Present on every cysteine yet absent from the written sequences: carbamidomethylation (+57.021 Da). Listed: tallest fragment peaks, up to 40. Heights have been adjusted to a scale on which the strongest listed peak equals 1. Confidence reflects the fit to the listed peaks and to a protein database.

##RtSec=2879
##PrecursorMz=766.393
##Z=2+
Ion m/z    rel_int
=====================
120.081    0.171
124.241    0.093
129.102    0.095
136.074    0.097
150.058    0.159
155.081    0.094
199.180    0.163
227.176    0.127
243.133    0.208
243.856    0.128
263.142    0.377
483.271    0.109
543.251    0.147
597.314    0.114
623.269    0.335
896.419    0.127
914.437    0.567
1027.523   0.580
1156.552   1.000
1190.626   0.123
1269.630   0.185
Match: FVVHNTSELELLM
ID confidence: 0.99
Also possible: nothing close
PTMs: none
Elemental formula: C69H110N16O21S
Calculated mass: 1530.7752 Da
Explained intensity: 74%
Backbone bonds with an ion: 7 of 12
Taxon: Arabidopsis thaliana
Measured neutral mass: 1530.771 Da
Peptide ends: one end was not made by the enzyme
Stretches of unproven order: F1-H4, T6-E8
What each peak is:
imm F	120.081
y1	150.058
internal-LL-CO	199.180
internal-LL	227.176
internal-EL	243.133
y2	263.142
b4	483.271
b5	597.314
b8-H2O	896.419
b8	914.437
b9	1027.523
b10	1156.552

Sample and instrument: Organism of origin: Arabidopsis thaliana. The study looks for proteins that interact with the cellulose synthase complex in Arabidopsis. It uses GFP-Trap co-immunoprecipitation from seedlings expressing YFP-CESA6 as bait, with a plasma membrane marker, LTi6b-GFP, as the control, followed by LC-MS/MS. Sample conditions: material: seedlings; genotype: expressing LTi6b-GFP; treatment: control bait LTi6b-GFP; time: 10 days old; extract: GFP-Trap immunoprecipitation, on-bead trypsin digest. Cleavage enzyme: trypsin. Acquisition: HCD on Q Exactive.